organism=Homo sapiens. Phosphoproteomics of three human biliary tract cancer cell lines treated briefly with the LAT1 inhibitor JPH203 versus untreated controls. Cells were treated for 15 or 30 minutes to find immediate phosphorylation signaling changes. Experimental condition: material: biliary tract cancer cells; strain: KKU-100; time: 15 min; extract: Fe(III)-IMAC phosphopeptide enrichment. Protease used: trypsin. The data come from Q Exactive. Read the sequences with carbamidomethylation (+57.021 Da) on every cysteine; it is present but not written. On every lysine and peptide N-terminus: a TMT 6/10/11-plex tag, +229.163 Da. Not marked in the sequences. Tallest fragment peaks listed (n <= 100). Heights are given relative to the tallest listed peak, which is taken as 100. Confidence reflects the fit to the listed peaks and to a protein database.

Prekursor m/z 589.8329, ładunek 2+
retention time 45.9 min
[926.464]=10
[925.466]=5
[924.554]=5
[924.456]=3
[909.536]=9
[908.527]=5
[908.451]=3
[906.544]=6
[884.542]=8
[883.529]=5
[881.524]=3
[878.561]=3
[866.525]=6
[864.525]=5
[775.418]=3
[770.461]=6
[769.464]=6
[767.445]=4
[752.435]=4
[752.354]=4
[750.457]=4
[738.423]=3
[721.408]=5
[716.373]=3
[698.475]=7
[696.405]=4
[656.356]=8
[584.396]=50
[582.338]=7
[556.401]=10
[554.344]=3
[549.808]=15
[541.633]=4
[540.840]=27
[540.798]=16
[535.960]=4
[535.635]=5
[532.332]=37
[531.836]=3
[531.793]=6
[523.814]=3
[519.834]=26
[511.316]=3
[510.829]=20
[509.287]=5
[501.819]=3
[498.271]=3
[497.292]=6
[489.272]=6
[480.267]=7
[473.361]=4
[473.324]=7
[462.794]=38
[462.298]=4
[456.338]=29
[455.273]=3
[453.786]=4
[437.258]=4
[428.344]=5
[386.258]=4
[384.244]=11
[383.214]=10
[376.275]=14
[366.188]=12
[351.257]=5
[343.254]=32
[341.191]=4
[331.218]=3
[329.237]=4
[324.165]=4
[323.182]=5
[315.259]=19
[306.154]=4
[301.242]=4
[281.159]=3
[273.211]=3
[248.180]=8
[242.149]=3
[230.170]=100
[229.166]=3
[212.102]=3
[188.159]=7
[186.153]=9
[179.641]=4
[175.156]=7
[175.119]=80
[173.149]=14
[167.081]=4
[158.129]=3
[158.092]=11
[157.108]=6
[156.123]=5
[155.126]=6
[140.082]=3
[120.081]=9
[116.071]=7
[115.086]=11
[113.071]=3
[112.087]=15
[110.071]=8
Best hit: LLQPS[+79.9663]RR - toss-up; IIQPS[+79.9663]RR - toss-up
Mass alone cannot separate the I and L versions.
Precursor neutral mass: 1177.651 Da
What each peak is for the first candidate: y1+ = 175.119 | y2+ = 331.218 | b1+ = 343.254 | b2+ = 456.338 | b3+ = 584.396 | y1-H2O+ = 157.108 | y1-NH3+ = 158.092 | y4-H3PO4+ = 497.292 | b6-H3PO4++ = 453.786 | a1+ = 315.259 | a2+ = 428.344 | a3+ = 556.401 | parent-H3PO4++ = 540.840 | imm(R-NH3) = 112.087 | intact tag = 230.170